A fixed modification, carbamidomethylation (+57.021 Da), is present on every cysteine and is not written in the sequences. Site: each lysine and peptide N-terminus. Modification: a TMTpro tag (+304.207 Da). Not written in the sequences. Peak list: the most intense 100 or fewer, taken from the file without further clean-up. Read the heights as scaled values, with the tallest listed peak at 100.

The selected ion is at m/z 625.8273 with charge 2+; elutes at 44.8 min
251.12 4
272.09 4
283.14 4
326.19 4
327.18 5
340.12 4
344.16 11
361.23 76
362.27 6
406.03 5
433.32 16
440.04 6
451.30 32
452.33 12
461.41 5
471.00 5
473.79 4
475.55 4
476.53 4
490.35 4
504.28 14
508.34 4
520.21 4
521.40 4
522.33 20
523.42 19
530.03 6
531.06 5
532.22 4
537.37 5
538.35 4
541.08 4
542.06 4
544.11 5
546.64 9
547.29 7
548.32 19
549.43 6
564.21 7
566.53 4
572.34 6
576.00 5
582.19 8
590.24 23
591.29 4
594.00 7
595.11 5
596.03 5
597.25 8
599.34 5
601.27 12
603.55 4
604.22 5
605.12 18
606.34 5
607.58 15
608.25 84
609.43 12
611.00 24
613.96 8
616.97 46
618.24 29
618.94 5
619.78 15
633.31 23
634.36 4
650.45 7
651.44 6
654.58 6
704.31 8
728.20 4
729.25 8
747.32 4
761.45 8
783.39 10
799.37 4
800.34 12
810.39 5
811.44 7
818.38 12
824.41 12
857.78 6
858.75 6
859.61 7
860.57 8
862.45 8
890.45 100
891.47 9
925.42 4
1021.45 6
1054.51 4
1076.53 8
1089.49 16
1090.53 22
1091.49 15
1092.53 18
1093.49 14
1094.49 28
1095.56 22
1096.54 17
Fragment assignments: 361.23 [y2]; 490.35 [y3]; 547.29 [y4]; 618.24 [y5]; 747.32 [y6]; 818.38 [y7]; 433.32 [b1]; 504.28 [b2]; 633.31 [b3]; 704.31 [b4]; 761.45 [b5]; 890.45 [b6]; 1076.53 [b7]; 344.16 [y2-NH3]; 601.27 [y5-NH3]; 800.34 [y7-H2O]; 862.45 [a6]; 616.97 [precursor-H2O²⁺]; 362.27 [y2 M+1]; 634.36 [b3 M+1]; 891.47 [b6 M+1]
Top hit: QAEAGEWR
Confidence in the match: very strong, 99%
Mods: only the fixed ones
Intensity explained: 35%
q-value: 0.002
Taxon: Rattus norvegicus
Peptide ends: one end was not made by the enzyme
Residues whose order the peaks leave open: none

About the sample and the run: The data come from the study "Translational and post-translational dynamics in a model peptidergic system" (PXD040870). The sample was prepared from Rattus norvegicus. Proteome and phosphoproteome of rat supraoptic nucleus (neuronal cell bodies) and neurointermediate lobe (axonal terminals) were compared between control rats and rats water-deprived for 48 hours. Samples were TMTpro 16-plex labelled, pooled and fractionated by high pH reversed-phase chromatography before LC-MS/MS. Conditions of this sample: strain: Sprague Dawley; material: supraoptic nucleus (neuronal cell bodies); group: treatments mixed within TMT plex: control and 48 h water deprivation; fraction: 13. The protease here was trypsin. The fragmentation method was CID, and the measurements were made on Orbitrap Fusion Lumos. Fragment tolerance: 0.5 m/z.